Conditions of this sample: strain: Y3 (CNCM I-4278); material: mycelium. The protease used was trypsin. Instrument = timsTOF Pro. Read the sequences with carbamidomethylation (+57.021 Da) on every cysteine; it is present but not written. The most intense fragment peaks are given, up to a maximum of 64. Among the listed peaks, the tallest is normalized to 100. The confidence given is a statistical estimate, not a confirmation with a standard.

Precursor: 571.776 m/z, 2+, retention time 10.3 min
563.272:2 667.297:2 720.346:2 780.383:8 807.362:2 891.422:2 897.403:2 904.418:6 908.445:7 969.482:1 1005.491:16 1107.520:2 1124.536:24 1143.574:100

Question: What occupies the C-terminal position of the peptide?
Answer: Arginine, written R.

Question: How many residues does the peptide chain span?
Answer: The peptide is 9 residues long.

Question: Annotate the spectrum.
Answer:
667.297: y5
780.383: y6
891.422: y7-NH3
897.403: b7
908.445: y7
1005.491: y8

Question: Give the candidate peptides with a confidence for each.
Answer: HPQLEYEAR (very high, 99%)

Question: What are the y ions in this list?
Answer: y5, y6, y7 and y8.

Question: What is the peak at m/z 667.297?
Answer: The peak at m/z 667.297 is assigned to y5, which represents the last 5 residues (EYEAR), charge 1+.

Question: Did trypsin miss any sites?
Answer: Zero.